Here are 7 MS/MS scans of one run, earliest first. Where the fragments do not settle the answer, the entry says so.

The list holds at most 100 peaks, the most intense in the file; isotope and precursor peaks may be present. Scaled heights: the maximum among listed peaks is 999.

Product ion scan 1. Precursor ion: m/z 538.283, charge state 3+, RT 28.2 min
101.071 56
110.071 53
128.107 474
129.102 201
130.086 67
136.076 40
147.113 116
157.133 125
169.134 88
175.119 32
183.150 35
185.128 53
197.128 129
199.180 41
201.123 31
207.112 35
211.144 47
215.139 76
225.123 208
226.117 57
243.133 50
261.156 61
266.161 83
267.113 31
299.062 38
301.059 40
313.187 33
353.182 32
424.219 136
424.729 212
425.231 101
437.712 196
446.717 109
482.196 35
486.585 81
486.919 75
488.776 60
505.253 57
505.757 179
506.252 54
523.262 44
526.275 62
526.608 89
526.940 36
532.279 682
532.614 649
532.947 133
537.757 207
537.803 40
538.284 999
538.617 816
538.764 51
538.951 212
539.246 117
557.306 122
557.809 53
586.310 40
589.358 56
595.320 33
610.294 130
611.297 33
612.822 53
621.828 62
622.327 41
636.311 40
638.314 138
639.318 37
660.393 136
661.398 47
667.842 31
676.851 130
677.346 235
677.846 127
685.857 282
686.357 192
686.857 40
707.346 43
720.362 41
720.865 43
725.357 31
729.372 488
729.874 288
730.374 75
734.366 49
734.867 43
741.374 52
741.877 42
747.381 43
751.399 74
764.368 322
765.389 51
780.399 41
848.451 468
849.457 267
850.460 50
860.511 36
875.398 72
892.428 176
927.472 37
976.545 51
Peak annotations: 101.07 (Imm-Q) | 110.07 (Imm-H) | 128.11 (a1) | 129.10 (y1-H2O) | 130.09 (y1-NH3) | 136.08 (Imm-Y) | 147.11 (y1) | 183.15 (int PL-CO) | 211.14 (int PL) | 215.14 (a2) | 225.12 (b2-H2O) | 243.13 (b2) | 261.16 (y2) | 266.16 (int HK) | 353.18 (b3-H2O) | 424.22 (y3) | 424.73 (y7 2+) | 425.23 (y7 2+ M+1) | 482.20 (int SQEH) | 486.59 (y12 3+) | 486.92 (y12 3+ M+1) | 488.78 (y8 2+) | 523.26 (int QEHK) | 532.28 (prec-H2O 3+) | 532.61 (prec-H2O 3+ M+1) | 532.95 (prec-H2O 3+ M+2) | 538.28 (prec 3+) | 538.62 (prec 3+ M+1) | 538.95 (prec 3+ M+2) | 557.31 (y9 2+) | 557.81 (y9 2+ M+1) | 586.31 (b10-H2O 2+) | 595.32 (b10 2+) | 612.82 (y10-H2O 2+) | 621.83 (y10 2+) | 622.33 (y10 2+ M+1) | 638.31 (y5) | 639.32 (y5 M+1) | 667.84 (b11-H2O 2+) | 676.85 (b11 2+) | 677.35 (y11-NH3 2+) | 677.85 (y11-NH3 2+ M+1) | 685.86 (y11 2+) | 686.36 (y11 2+ M+1) | 686.86 (y11 2+ M+2) | 720.36 (y12-H2O 2+) | 720.87 (y12-NH3 2+) | 725.36 (b12-NH3 2+) | 729.37 (y12 2+) | 729.87 (y12 2+ M+1) | 730.37 (y12 2+ M+2) | 734.37 (y6-NH3) | 747.38 (b6-H2O) | 751.40 (y6) | 765.39 (b6) | 848.45 (y7) | 849.46 (y7 M+1) | 850.46 (y7 M+2) | 976.55 (y8)
Putative IDs:
  (ac)-LSQEHKPLVDYNK: 0.85
Bonds covered: 11 of 12
Measured neutral mass: 1611.827 Da

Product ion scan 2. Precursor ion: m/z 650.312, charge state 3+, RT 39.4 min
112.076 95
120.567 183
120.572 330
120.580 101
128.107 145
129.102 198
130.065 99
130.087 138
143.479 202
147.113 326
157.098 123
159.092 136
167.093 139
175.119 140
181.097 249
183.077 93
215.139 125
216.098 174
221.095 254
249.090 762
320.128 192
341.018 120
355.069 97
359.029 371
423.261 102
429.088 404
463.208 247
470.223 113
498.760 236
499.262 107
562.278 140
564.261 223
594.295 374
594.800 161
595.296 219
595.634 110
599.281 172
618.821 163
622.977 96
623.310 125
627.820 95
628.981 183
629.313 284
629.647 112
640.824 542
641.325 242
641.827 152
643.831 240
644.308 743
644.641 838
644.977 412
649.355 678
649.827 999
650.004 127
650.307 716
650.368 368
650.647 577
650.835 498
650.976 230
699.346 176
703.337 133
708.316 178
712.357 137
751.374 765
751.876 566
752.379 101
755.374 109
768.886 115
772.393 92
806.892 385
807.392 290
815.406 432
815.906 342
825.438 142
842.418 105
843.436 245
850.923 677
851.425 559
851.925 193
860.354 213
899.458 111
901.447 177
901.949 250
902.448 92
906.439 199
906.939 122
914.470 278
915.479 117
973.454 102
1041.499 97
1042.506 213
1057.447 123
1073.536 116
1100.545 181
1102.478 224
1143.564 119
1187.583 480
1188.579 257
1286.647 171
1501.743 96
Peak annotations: 129.10 (y1-H2O) | 130.09 (y1-NH3) | 147.11 (y1) | 159.09 (Imm-W) | 216.10 (int QS) | 221.10 (a2) | 249.09 (b2) | 320.13 (b3) | 423.26 (y3) | 594.30 (y9 2+) | 594.80 (y9 2+ M+1) | 595.30 (y9 2+ M+2) | 599.28 (b6-CH4SO) | 628.98 (prec-CH4SO 3+) | 629.31 (prec-CH4SO 3+ M+1) | 629.65 (prec-CH4SO 3+ M+2) | 643.83 (y10 2+) | 644.31 (prec-H2O 3+) | 644.64 (prec-H2O 3+ M+1) | 644.98 (prec-H2O 3+ M+2) | 650.31 (prec 3+) | 650.65 (prec 3+ M+1) | 650.98 (prec 3+ M+2) | 699.35 (y11-NH3 2+) | 751.37 (y12 2+) | 751.88 (y12 2+ M+1) | 752.38 (y12 2+ M+2) | 806.89 (y13-NH3 2+) | 807.39 (y13-NH3 2+ M+1) | 815.41 (y13 2+) | 815.91 (y13 2+ M+1) | 842.42 (y14-NH3 2+) | 843.44 (y6) | 850.92 (y14 2+) | 851.43 (y14 2+ M+1) | 851.93 (y14 2+ M+2) | 901.45 (y15 2+) | 901.95 (y15 2+ M+1) | 902.45 (y15 2+ M+2) | 914.47 (y7) | 915.48 (y7 M+1) | 1100.55 (y8) | 1187.58 (y9) | 1188.58 (y9 M+1) | 1286.65 (y10) | 1501.74 (y12)
Putative IDs:
  M(ox)TAQSQVSWAH(cam)PEYIK: 0.55
  M(ox)TAQSQVSWAHPE(cam)YIK: 0.20
Measured neutral mass: 1947.914 Da

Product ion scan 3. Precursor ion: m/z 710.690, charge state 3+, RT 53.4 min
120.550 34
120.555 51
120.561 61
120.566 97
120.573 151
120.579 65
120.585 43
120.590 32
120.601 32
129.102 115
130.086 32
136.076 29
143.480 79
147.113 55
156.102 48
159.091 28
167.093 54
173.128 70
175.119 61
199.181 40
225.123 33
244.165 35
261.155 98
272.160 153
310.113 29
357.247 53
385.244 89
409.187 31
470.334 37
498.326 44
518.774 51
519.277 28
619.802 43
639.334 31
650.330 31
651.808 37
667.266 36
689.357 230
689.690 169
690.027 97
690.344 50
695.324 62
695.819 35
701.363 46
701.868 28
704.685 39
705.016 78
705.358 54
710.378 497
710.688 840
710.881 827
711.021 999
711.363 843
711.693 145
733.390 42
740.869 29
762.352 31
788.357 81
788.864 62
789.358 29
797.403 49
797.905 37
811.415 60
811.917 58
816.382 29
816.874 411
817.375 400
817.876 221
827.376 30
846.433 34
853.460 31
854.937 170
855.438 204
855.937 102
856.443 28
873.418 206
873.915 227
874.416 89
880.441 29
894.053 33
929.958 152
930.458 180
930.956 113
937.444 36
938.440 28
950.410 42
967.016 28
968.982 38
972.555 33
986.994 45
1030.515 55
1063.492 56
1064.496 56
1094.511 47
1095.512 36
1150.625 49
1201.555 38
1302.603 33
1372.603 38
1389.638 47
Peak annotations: 129.10 (y1-H2O) | 130.09 (y1-NH3) | 136.08 (Imm-Y) | 147.11 (y1) | 159.09 (Imm-W) | 244.17 (a3) | 261.16 (y2) | 272.16 (b3) | 357.25 (a4) | 385.24 (b4) | 470.33 (a5) | 498.33 (b5) | 651.81 (y10 2+) | 695.32 (y11 2+) | 704.69 (prec-H2O 3+) | 705.02 (prec-NH3 3+) | 710.69 (prec 3+) | 711.02 (prec 3+ M+1) | 788.36 (y12 2+) | 788.86 (y12 2+ M+1) | 816.87 (y13 2+) | 817.38 (y13 2+ M+1) | 817.88 (y13 2+ M+2) | 873.42 (y14 2+) | 873.92 (y14 2+ M+1) | 874.42 (y14 2+ M+2) | 929.96 (y15 2+) | 930.46 (y15 2+ M+1) | 930.96 (y15 2+ M+2) | 937.44 (y7) | 938.44 (y7 M+1) | 1201.56 (y9) | 1302.60 (y10) | 1372.60 (y11-NH3) | 1389.64 (y11)
Putative IDs:
  TGILLGWSTTYQN(deam)RYNNK: 0.35
  TGILLGWSTTYQNRYN(deam)NK: 0.30
  TGILLGWSTTYQ(deam)NRYNNK: 0.30
Measured neutral mass: 2129.048 Da

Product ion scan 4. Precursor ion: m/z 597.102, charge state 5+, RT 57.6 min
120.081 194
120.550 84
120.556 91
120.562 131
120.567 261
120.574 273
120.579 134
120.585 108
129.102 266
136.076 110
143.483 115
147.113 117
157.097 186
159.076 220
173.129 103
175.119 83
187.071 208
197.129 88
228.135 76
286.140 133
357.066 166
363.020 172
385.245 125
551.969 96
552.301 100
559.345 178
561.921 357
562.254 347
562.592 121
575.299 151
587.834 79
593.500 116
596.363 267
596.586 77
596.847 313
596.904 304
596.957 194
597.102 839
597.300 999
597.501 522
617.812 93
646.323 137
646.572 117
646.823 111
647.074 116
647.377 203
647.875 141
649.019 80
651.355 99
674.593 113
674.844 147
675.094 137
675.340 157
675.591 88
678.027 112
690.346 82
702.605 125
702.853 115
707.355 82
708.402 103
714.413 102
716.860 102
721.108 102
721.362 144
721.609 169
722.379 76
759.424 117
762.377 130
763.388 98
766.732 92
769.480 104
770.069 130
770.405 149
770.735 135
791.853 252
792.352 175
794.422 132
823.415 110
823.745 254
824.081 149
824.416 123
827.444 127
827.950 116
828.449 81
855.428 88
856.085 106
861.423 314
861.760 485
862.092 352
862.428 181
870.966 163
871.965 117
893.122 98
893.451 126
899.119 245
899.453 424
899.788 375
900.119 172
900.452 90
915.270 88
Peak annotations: 120.08 (Imm-F) | 129.10 (a2) | 136.08 (Imm-Y) | 147.11 (y1) | 157.10 (b2) | 286.14 (b3) | 551.97 (y14 3+) | 552.30 (y14 3+ M+1) | 593.50 (prec-NH3 5+) | 596.90 (prec 5+) | 597.10 (prec 5+ M+1) | 597.30 (prec 5+ M+2) | 597.50 (prec 5+ M+3) | 678.03 (y17 3+) | 722.38 (y12 2+) | 770.07 (y19 3+) | 770.41 (y19 3+ M+1) | 770.74 (y19 3+ M+2) | 823.42 (y20 3+) | 823.75 (y20 3+ M+1) | 824.08 (y20 3+ M+2) | 824.42 (y20 3+ M+3) | 827.44 (y14 2+) | 827.95 (y14 2+ M+1) | 828.45 (y14 2+ M+2) | 861.42 (y21 3+) | 861.76 (y21 3+ M+1) | 862.09 (y21 3+ M+2) | 862.43 (y21 3+ M+3) | 870.97 (y15 2+) | 899.12 (y22 3+) | 899.45 (y22 3+ M+1) | 899.79 (y22 3+ M+2) | 900.12 (y22 3+ M+3)
Putative IDs:
  VGELNC(cam)FEYKSPLEIHTIEDM(ox)IKAK via the M+1 peak: 0.95
Bonds covered: 10 of 24
Measured neutral mass: 2980.474 Da (M+1 peak)

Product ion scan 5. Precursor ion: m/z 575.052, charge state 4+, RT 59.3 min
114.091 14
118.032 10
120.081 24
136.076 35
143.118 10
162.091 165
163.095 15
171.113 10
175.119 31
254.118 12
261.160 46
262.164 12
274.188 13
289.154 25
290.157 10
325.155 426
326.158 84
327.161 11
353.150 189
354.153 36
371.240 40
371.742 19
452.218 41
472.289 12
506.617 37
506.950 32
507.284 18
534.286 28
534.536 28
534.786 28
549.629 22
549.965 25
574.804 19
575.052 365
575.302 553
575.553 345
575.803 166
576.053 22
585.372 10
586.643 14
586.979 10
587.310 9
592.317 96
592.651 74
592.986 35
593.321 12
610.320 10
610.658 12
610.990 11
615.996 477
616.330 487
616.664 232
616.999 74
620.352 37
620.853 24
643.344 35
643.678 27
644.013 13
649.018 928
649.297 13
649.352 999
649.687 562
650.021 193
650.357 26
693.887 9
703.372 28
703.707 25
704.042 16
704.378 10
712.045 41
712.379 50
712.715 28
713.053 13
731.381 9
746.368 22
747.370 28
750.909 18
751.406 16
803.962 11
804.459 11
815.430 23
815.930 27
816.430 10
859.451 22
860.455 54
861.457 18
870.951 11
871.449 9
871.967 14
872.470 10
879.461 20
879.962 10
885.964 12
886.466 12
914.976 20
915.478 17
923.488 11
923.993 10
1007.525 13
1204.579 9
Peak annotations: 120.08 (Imm-F) | 136.08 (Imm-Y) | 143.12 (int VA-CO) | 162.09 (a1) | 163.10 (a1 M+1) | 171.11 (int VA) | 175.12 (y1) | 325.16 (a2) | 326.16 (a2 M+1) | 327.16 (a2 M+2) | 353.15 (b2) | 354.15 (b2 M+1) | 371.24 (y6 2+) | 371.74 (y6 2+ M+1) | 452.22 (b3) | 472.29 (y4) | 506.62 (y12 3+) | 506.95 (y12 3+ M+1) | 507.28 (y12 3+ M+2) | 549.63 (y13 3+) | 549.97 (y13 3+ M+1) | 575.05 (prec 4+) | 575.30 (int FRDR) | 585.37 (y5) | 592.32 (y14 3+) | 592.65 (y14 3+ M+1) | 592.99 (y14 3+ M+2) | 593.32 (y14 3+ M+3) | 616.00 (y15 3+) | 616.33 (y15 3+ M+1) | 616.66 (y15 3+ M+2) | 617.00 (y15 3+ M+3) | 620.35 (y10-NH3 2+) | 620.85 (y10-NH3 2+ M+1) | 649.02 (y16 3+) | 649.35 (y16 3+ M+1) | 649.69 (y16 3+ M+2) | 650.02 (y16 3+ M+3) | 693.89 (y11-NH3 2+) | 703.37 (y17 3+) | 703.71 (y17 3+ M+1) | 704.04 (y17 3+ M+2) | 704.38 (y17 3+ M+3) | 750.91 (y12-NH3 2+) | 751.41 (y12-NH3 2+ M+1) | 815.43 (y13-NH3 2+) | 815.93 (y13-NH3 2+ M+1) | 816.43 (y13-NH3 2+ M+2) | 879.46 (y14-NH3 2+) | 879.96 (y14-NH3 2+ M+1) | 914.98 (y15-NH3 2+) | 915.48 (y15-NH3 2+ M+1) | 923.49 (y15 2+) | 923.99 (y15 2+ M+1)
Putative IDs:
  (+26)-YYVAQENFPFRDRIPSLR: 0.85
Bonds covered: 10 of 17
Measured neutral mass: 2296.179 Da

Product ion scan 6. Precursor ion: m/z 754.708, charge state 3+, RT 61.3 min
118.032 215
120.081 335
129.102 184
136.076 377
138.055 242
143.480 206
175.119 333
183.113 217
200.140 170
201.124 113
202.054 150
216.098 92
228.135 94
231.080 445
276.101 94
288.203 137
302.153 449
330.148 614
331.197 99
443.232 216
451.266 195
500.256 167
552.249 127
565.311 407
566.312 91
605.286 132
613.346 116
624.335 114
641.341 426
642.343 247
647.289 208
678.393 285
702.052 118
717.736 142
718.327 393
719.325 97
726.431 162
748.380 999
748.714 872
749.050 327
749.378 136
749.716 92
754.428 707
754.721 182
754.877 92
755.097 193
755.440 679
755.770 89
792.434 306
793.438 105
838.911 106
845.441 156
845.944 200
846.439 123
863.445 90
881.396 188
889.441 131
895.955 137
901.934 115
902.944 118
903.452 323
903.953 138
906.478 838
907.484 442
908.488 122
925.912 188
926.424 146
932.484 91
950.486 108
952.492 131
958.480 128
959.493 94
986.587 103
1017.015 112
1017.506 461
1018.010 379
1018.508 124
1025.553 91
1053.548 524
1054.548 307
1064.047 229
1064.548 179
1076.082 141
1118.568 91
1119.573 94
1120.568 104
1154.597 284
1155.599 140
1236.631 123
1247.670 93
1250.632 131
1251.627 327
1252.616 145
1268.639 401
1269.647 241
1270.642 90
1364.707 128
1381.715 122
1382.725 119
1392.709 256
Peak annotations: 120.08 (Imm-F) | 136.08 (Imm-Y) | 175.12 (y1) | 200.14 (int LN-CO) | 216.10 (int NT) | 228.14 (int LN) | 231.08 (b2) | 276.10 (int GM(ox)A) | 288.20 (y2) | 302.15 (a3) | 330.15 (b3) | 443.23 (b4) | 451.27 (y3) | 500.26 (b5) | 565.31 (y4) | 566.31 (y4 M+1) | 647.29 (b6) | 678.39 (y5) | 718.33 (b7) | 719.33 (b7 M+1) | 792.43 (y6) | 793.44 (y6 M+1) | 881.40 (b8) | 901.93 (y15-NH3 2+) | 906.48 (y7) | 907.48 (y7 M+1) | 908.49 (y7 M+2) | 958.48 (y16-NH3 2+) | 1053.55 (y8) | 1054.55 (y8 M+1) | 1154.60 (y9) | 1155.60 (y9 M+1) | 1250.63 (y10-H2O) | 1268.64 (y10) | 1269.65 (y10 M+1) | 1270.64 (y10 M+2) | 1364.71 (y11-NH3) | 1381.72 (y11) | 1382.73 (y11 M+1)
Putative IDs:
  (fo)-AMVIGM(ox)AYLNTFNNLNYLR: 0.85
Bonds covered: 17 of 18
Measured neutral mass: 2261.102 Da

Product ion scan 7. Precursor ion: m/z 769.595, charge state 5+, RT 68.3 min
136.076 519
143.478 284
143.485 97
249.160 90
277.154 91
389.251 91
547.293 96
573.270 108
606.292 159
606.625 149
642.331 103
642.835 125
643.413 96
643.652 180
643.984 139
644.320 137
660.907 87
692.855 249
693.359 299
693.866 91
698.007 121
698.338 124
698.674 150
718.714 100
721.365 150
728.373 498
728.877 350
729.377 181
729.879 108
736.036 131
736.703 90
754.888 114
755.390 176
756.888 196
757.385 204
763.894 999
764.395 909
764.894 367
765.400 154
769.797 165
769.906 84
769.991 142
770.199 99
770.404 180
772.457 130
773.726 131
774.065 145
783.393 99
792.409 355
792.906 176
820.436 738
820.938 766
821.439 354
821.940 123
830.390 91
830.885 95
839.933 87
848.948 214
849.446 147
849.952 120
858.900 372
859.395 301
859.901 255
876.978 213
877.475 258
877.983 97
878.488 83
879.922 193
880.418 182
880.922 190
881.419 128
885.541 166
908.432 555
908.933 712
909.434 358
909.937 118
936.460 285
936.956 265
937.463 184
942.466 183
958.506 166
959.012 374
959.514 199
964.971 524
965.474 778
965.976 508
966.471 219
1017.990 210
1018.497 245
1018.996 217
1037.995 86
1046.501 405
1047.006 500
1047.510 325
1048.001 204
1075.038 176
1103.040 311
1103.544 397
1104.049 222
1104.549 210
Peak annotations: no ion series assigned
Putative IDs: no confident match
Measured neutral mass: 3842.939 Da

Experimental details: The sample analysed here came from Caenorhabditis elegans. Sample details: treatment: BS3 cross-linking; dose: 0.5 mM BS3; extract: in-gel trypsin digest of cross-linked bands. For digestion, trypsin was used. The instrument was Orbitrap Ascend.